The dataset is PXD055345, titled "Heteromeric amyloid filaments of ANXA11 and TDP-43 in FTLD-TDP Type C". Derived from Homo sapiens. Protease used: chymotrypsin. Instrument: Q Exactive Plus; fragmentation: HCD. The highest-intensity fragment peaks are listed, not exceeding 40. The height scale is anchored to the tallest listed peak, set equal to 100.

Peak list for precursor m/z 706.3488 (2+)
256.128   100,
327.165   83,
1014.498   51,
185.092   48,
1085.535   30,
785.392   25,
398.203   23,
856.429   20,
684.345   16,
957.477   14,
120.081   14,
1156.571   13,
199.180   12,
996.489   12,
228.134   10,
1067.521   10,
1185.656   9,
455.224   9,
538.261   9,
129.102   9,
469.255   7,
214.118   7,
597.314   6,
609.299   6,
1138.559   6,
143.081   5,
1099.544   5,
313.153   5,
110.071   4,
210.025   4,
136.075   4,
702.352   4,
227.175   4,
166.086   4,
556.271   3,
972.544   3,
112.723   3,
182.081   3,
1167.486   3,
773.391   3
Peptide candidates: {"(+42.01)-AAAAAGTATSQRFF": "confident"}
PTMs: acetylation on the N-terminus | Molecular formula: C62H94N18O20 | Precursor mass error: -4.3 ppm | Intensity explained: 89% | Bonds covered: 12 of 13 | Protein's organism: Homo sapiens
Labelled peaks:
256.128   100 b3,
327.165   83 b4,
1014.498   51 y9,
185.092   48 b2,
1085.535   30 y10,
785.392   25 y6,
398.203   23 b5,
856.429   20 y7,
684.345   16 y5,
957.477   14 y8,
120.081   14 imm. F,
1156.571   13 y11,
199.180   12 unassigned,
996.489   12 y9-H2O,
228.134   10 a3,
1067.521   10 y10-H2O,
1185.656   9 unassigned,
455.224   9 b6,
538.261   9 b7-H2O,
129.102   9 unassigned,
469.255   7 y3,
214.118   7 int(AAA),
597.314   6 y4,
609.299   6 b8-H2O,
1138.559   6 y11-H2O,
143.081   5 int(AA),
1099.544   5 b12,
313.153   5 y2,
110.071   4 unassigned,
210.025   4 unassigned,
136.075   4 unassigned,
702.352   4 unassigned,
227.175   4 unassigned,
166.086   4 y1,
556.271   3 b7,
972.544   3 unassigned,
112.723   3 unassigned,
182.081   3 unassigned,
1167.486   3 unassigned,
773.391   3 unassigned